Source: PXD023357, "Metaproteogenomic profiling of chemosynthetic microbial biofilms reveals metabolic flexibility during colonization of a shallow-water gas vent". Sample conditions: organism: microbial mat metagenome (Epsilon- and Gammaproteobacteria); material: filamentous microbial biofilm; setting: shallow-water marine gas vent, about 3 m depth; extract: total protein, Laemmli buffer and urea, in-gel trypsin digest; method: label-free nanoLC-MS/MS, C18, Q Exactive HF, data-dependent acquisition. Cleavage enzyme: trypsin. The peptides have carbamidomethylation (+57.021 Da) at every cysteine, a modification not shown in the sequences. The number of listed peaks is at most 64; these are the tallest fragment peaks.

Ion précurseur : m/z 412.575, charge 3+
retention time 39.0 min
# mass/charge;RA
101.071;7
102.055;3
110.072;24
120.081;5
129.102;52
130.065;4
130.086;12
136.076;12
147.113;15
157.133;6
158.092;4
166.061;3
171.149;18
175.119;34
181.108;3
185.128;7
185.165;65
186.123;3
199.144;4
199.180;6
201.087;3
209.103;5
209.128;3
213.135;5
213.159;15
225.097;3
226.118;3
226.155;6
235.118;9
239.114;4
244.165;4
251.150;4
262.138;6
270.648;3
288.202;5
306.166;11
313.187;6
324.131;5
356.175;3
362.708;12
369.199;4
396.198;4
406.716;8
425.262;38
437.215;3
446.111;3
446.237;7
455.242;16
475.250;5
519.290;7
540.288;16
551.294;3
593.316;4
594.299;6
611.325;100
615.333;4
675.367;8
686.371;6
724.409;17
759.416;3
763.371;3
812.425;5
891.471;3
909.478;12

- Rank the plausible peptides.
  VVKPHSINVDK, 99%

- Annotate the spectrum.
  110.072: Imm-H, 129.102: y1-H2O, 130.086: y1-NH3, 147.113: y1, 171.149: a2, 181.108: y3++, 199.144: b2, 262.138: y2, 406.716: y7++, 446.237: y8-H2O++, 455.242: y8++, 475.250: y4, 519.290: y9++, 675.367: y6, 812.425: y7, 891.471: y8-H2O, 909.478: y8

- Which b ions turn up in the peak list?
  b2.